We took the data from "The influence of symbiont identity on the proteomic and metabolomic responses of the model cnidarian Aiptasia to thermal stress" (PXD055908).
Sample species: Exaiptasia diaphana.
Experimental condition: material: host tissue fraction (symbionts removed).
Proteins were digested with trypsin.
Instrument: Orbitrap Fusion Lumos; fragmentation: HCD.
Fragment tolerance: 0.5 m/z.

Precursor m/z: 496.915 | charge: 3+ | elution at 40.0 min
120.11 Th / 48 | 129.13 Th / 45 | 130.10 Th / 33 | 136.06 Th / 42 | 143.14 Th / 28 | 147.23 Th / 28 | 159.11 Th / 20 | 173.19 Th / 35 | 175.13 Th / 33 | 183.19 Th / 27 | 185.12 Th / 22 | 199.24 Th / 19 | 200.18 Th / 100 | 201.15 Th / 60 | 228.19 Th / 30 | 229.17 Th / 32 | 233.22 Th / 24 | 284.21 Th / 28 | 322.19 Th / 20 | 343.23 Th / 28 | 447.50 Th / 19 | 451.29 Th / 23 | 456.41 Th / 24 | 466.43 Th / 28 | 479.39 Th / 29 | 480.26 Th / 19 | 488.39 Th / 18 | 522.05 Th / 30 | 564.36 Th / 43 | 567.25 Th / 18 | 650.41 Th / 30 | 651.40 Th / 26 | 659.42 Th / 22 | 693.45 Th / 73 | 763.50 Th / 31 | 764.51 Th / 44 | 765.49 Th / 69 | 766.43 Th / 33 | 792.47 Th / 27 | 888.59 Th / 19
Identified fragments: y1-H2O = 129.13; y1 = 147.23; imm(W) = 159.11; b2 = 229.17; y7(2+) = 466.43
Top hit: NNEAEVEEWLKK
ID confidence: moderate, 65%
Competing matches: none of these, very weak, 35%